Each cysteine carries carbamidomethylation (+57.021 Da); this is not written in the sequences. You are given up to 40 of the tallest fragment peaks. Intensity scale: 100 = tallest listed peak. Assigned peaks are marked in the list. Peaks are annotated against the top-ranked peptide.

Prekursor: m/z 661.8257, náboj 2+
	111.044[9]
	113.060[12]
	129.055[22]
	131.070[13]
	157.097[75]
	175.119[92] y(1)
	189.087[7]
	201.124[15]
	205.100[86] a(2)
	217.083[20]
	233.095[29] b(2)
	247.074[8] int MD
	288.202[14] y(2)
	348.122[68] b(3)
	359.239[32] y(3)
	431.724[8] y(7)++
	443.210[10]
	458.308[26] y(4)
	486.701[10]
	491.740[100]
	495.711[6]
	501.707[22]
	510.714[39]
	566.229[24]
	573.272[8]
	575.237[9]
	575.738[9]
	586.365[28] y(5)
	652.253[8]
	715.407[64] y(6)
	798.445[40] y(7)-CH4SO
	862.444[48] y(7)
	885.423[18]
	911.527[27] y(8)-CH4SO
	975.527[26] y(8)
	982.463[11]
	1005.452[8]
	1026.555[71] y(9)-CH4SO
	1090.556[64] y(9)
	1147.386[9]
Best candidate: TMDLM(+15.99)EQVALR
Certainty: 99%
Precursor mass error: -0.1 ppm
Bond coverage: 9 of 10
Protein: Apolipoprotein A-V (APOA5, Q6Q788)
Precursor neutral mass: 1321.637 Da
Residues the ladder does not order: T1-M2

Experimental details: Organism of origin: Homo sapiens. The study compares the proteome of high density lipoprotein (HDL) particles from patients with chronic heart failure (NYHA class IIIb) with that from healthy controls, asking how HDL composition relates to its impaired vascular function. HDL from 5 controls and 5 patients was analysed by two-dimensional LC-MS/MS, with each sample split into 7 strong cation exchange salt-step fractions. Recorded for this sample: material: high density lipoprotein (HDL) particles; clinical group: healthy control; fraction: SCX salt step 2 mM; method: 2D SCX/RP LC-MS/MS, Q Exactive. How were the ions fragmented? By HCD.